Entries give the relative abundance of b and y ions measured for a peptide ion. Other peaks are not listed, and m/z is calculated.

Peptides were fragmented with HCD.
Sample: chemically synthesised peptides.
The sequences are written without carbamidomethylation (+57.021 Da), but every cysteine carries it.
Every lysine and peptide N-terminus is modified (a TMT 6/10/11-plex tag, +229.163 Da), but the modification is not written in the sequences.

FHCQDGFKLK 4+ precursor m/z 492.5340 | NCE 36
917.41 : 4 <b5>
727.42 : 22 <y8(2+)>
674.33 : 7 <b3>
647.40 : 37 <y7(2+)>
583.37 : 79 <y6(2+)>
530.97 : 4 <y9(3+)>
525.86 : 100 <y5(2+)>
514.30 : 83 <b2>
497.35 : 17 <y4(2+)>
493.59 : 2 <b8(3+)>
489.36 : 26 <y2>
487.72 : 9 <b6(2+)>
485.28 : 4 <y8(3+)>
459.21 : 18 <b5(2+)>
423.81 : 28 <y3(2+)>
401.70 : 10 <b4(2+)>
377.24 : 64 <b1>
376.28 : 34 <y1>
337.67 : 18 <b3(2+)>
257.65 : 22 <b2(2+)>

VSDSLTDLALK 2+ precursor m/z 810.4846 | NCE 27
1291.73 : 25 <y10>
1244.69 : 15 <b10>
1204.70 : 6 <y9>
1131.61 : 18 <b9>
1089.67 : 51 <y8>
1060.57 : 13 <b8>
1002.64 : 3 <y7>
947.49 : 58 <b7>
889.56 : 18 <y6>
731.41 : 18 <b5>
673.48 : 73 <y4>
618.33 : 10 <b4>
560.40 : 23 <y3>
531.30 : 100 <b3>
489.36 : 27 <y2>
416.27 : 9 <b2>
376.28 : 52 <y1>
329.24 : 49 <b1>

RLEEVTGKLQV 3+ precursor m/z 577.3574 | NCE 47
1014.58 : 38 <b7>
973.62 : 4 <y7>
874.56 : 18 <y6>
856.51 : 12 <b5>
773.51 : 16 <y5>
757.44 : 53 <b4>
686.42 : 27 <b8(2+)>
628.40 : 28 <b3>
507.79 : 16 <b7(2+)>
499.36 : 6 <b2>
479.28 : 14 <b6(2+)>
428.76 : 16 <b5(2+)>
386.27 : 30 <b1>
379.22 : 100 <b4(2+)>
314.70 : 67 <b3(2+)>
246.14 : 6 <y2>
193.64 : 27 <b1(2+)>
118.09 : 10 <y1>